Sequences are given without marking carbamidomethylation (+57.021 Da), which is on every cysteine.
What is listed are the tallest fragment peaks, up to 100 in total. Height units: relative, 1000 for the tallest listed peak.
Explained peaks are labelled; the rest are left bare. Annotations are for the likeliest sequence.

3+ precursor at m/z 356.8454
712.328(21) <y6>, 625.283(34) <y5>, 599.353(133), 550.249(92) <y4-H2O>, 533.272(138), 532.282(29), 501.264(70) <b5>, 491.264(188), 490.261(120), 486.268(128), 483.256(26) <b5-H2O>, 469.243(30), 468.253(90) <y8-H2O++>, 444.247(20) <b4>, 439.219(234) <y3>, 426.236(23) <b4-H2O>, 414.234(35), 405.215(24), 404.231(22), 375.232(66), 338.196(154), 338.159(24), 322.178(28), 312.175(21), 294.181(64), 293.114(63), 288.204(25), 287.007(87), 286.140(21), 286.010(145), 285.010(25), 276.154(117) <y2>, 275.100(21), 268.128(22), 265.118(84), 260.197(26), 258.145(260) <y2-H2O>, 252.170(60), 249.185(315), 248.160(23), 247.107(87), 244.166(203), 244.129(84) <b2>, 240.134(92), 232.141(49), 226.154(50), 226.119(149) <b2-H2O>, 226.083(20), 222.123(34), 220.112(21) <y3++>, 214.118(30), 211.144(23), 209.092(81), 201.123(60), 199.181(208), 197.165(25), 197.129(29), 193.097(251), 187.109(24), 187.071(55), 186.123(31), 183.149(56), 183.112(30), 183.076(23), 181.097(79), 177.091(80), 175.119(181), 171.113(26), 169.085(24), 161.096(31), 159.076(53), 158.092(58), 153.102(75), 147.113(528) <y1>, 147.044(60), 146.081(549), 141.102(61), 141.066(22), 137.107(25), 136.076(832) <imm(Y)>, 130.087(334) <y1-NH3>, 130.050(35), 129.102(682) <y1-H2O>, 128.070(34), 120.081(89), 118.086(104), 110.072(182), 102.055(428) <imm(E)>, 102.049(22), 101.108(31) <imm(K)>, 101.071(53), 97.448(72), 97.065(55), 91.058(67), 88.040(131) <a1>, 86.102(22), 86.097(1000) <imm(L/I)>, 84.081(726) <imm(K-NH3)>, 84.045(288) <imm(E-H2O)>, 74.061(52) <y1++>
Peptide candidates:
  DKLSGEYEK [firm]
Chemical formula: C46H73N11O18; Calculated mass: 1067.5135 Da; Bond coverage: 7 of 8; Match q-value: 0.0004; From protein: Heat shock 70 kDa protein 4 (Hspa4, Q61316); Protein's organism: Mus musculus; Neutral mass: 1067.514 Da

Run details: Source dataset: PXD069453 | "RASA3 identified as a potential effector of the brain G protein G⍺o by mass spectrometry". Sample origin: Mus musculus. Experimental condition: material: whole brain lysate immunoprecipitate; treatment: control IgG IP; extract: gel plug in-gel tryptic digest. Protease used: trypsin. Peptides were fragmented with HCD and the spectra were recorded on Q Exactive Plus.